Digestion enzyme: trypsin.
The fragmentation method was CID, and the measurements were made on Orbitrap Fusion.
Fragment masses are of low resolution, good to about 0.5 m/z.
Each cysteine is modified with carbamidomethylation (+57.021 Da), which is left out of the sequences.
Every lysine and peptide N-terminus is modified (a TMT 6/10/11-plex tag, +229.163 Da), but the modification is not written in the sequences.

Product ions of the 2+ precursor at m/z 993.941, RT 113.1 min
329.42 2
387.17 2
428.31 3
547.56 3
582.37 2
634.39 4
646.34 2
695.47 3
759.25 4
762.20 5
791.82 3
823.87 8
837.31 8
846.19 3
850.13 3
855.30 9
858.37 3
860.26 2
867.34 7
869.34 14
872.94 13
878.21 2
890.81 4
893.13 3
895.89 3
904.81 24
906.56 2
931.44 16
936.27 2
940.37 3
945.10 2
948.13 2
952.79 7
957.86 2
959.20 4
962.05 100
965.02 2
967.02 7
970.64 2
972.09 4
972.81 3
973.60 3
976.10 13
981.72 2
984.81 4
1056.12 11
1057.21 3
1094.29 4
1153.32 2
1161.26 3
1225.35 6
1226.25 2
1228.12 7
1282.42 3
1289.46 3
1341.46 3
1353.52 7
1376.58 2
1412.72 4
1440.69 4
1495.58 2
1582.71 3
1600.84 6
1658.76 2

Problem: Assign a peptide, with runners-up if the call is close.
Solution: VVM(ox)ALGDYMGASCHAC
Estimated probability: 99%

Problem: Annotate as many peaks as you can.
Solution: 387.17: y3; 428.31: b2; 646.34: b4; 759.25: b5; 762.20: y7; 869.34: b14++; 893.13: y8; 904.81: b15++; 931.44: b7; 984.81: prec-H2O++; 1056.12: y9; 1057.21: y9 M+1; 1094.29: b8; 1153.32: y10-H2O; 1225.35: b9; 1226.25: b9 M+1; 1282.42: b10; 1341.46: y12; 1353.52: b11; 1440.69: b12; 1582.71: b13-H2O

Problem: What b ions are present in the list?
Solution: b2, b4, b5, b7, b8, b9, b10, b11, b12, b14 and b15.

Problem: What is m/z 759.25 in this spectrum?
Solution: Ion b5 is the peak at m/z 759.25: the first 5 residues (VVMAL), charge 1+.

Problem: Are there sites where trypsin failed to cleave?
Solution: Count: 0.